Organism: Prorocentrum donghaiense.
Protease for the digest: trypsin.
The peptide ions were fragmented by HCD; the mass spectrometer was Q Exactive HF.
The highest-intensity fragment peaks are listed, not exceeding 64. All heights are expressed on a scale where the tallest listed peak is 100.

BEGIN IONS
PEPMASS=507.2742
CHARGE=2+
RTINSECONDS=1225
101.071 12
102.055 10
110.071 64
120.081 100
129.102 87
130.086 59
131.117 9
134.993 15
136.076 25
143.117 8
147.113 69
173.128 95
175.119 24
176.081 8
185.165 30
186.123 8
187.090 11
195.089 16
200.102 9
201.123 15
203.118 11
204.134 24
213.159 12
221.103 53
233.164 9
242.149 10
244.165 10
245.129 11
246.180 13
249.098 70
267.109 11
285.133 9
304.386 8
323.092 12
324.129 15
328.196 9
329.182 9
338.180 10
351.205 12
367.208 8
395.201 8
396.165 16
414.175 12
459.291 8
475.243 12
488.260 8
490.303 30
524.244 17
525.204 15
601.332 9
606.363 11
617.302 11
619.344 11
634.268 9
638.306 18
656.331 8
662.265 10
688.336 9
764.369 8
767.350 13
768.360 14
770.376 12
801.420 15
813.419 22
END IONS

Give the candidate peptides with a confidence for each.
- SLGHEPFVK, probability 98%

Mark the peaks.
immonium E 102.055, immonium H 110.071, immonium F 120.081, y1-H2O+ 129.102, y1-NH3+ 130.086, y1+ 147.113, a2+ 173.128, int. GH 195.089, b2+ 201.123, int. PF 245.129, y2+ 246.180, int. HE-H2O 249.098, int. HE 267.109, int. GHE 324.129, a4+ 367.208, b4+ 395.201, y4+ 490.303, b5+ 524.244, y5-H2O+ 601.332, y5+ 619.344, b7+ 768.360, y7+ 813.419

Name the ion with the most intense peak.
The ion at m/z 120.081 is immonium F, corresponding to the immonium ion of phenylalanine.

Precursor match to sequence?
The calculated m/z comes out at 507.2744, for an error of -0.3 ppm.

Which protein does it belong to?
GOST seven transmembrane domain-containing protein (PCOR1329_LOCUS58445, A0ABN9VLV5, Prorocentrum cordatum), residues 16 to 24.

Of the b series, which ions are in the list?
b2, b4, b5 and b7.